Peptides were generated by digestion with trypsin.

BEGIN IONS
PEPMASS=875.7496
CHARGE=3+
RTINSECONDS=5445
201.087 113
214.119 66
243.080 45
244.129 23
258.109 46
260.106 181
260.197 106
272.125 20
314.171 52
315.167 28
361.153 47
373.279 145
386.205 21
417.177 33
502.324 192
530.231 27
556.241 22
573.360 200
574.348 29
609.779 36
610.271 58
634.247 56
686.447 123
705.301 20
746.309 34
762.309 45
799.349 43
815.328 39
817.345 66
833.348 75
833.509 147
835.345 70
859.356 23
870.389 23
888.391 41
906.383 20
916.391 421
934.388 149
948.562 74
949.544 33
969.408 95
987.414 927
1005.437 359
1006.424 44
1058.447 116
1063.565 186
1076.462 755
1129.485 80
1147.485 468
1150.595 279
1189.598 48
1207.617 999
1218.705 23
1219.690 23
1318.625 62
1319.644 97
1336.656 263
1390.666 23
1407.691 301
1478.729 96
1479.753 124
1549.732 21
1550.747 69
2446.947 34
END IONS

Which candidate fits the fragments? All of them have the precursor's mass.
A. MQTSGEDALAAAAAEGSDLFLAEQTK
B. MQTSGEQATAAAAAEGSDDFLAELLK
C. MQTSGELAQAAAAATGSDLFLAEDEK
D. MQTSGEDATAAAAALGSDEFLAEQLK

B fits best.

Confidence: high
Identified fragments:
201.087: internal AE
214.119: internal AAA
243.080: b2-NH3+
244.129: internal ATA
258.109: internal EQ
260.106: b2+
260.197: y2+
272.125: internal AAE
314.171: internal LAE
315.167: internal ATAA
361.153: b3+
373.279: y3+
502.324: y4+
573.360: y5+
634.247: b6+
686.447: y6+
762.309: b7+
815.328: b8-H2O+
833.348: b8+
833.509: y7+
916.391: b9-H2O+
934.388: b9+
987.414: b10-H2O+
1005.437: b10+
1058.447: b11-H2O+
1063.565: y9+
1076.462: b11+
1129.485: b12-H2O+
1147.485: b12+
1150.595: y10+
1189.598: y11-H2O+
1207.617: y11+
1319.644: y12-NH3+
1336.656: y12+
1390.666: y13-NH3+
1407.691: y13+
1478.729: y14+